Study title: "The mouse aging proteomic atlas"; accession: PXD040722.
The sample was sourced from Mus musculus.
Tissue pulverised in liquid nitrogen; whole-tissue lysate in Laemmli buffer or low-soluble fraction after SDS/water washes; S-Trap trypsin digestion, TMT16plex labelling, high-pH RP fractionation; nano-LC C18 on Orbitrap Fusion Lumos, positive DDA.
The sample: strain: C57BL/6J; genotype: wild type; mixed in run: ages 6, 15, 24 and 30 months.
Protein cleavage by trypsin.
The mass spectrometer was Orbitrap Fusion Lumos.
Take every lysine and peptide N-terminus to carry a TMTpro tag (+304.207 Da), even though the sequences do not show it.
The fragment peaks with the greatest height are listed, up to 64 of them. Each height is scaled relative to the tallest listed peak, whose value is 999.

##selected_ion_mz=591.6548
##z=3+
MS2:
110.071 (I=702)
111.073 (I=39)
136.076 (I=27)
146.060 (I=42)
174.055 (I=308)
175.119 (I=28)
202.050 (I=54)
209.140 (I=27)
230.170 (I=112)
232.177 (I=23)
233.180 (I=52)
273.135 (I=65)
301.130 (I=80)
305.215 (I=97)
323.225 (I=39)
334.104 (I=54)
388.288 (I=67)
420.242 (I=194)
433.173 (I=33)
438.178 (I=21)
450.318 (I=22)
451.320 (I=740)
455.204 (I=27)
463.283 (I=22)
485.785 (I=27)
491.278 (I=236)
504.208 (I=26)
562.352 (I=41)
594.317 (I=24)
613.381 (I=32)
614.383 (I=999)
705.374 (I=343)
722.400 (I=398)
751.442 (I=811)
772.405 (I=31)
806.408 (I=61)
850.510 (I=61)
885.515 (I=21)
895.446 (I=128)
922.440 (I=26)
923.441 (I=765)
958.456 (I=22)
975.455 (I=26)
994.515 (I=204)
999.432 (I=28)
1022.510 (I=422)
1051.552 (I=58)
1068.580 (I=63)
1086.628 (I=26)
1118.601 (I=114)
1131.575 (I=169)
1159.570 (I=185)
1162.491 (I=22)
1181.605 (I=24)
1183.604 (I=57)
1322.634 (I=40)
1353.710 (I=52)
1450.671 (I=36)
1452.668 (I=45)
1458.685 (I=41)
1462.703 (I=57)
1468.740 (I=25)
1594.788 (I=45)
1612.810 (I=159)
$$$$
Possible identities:
* DAVDW[Dioxidation]VHYK	probable, 90%
Chemical formula: C69[13C]14H123N15[15N]4O23; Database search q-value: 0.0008; Protein's organism: Mus musculus; Neutral mass: 1771.943 Da
What each peak is: {"H immonium": 110.071, "H immonium M+1": 111.073, "Y immonium": 136.076, "internal HY-CO": 273.135, "internal HY": 301.130, "whole tag": 305.215, "internal DW[Dioxidation]": 334.104, "b1": 420.242, "internal VDW[Dioxidation]": 433.173, "y1": 451.320, "internal W[Dioxidation]VH": 455.204, "a2": 463.283, "b2": 491.278, "internal AVDW[Dioxidation]": 504.208, "a3": 562.352, "y2": 614.383, "b4": 705.374, "y3": 751.442, "y4": 850.510, "a5": 895.446, "b5": 923.441, "a6": 994.515, "b6": 1022.510, "y5-NH3": 1051.552, "y5": 1068.580, "a7": 1131.575, "b7": 1159.570, "y6": 1183.604, "b8": 1322.634, "y8": 1353.710}